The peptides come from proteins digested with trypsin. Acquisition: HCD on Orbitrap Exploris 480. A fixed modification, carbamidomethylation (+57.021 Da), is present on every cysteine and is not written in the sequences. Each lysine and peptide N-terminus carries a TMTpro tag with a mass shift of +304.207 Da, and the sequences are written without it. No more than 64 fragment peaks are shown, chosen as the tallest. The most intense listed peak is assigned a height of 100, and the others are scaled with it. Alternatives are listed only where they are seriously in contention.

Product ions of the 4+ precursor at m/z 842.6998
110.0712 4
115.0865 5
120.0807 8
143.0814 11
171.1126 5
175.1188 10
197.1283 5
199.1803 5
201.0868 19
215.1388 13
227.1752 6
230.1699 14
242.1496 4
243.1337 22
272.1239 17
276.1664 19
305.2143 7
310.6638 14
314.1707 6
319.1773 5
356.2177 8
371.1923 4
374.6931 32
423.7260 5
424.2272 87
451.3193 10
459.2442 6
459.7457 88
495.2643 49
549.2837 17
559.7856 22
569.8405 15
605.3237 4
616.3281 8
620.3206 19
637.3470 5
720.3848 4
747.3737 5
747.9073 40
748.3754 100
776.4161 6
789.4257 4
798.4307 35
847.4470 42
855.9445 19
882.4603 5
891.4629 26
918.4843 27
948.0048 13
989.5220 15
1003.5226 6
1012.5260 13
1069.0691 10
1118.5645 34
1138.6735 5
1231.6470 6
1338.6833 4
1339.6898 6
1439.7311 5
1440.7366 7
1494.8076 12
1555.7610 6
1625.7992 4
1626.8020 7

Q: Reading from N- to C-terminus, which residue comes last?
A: R, arginine.

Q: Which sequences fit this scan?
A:
1. EDAQVAAEILEIADTPSGDKTSLETR (prob. 0.99)

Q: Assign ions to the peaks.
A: internal-AA-CO = 115.0865, internal-AA = 143.0814, internal-VA = 171.1126, y1 = 175.1188, internal-IL-CO = 199.1803, internal-AE = 201.0868, internal-EI-CO = 215.1388, internal-IL = 227.1752, internal-VAA = 242.1496, internal-EI = 243.1337, internal-AAE = 272.1239, y2 = 276.1664, whole tag = 305.2143, internal-AEI = 314.1707, internal-EIL = 356.2177, internal-VAAE = 371.1923, b2 = 549.2837, y7++ = 569.8405, y5 = 605.3237, b3 = 620.3206, a4 = 720.3848, y11++ = 747.9073, b4 = 748.3754, y12-H2O++ = 789.4257, y12++ = 798.4307, b5 = 847.4470, y13++ = 855.9445, y14-H2O++ = 882.4603, y14++ = 891.4629, b6 = 918.4843, y15++ = 948.0048, b7 = 989.5220, y16-H2O++ = 1003.5226, y16++ = 1012.5260, y17++ = 1069.0691, b8 = 1118.5645, y7 = 1138.6735, b9 = 1231.6470, y11 = 1494.8076

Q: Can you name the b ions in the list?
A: b2, b3, b4, b5, b6, b7, b8 and b9.

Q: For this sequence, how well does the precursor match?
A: The calculated m/z comes out at 842.6986, for an error of +1.5 ppm.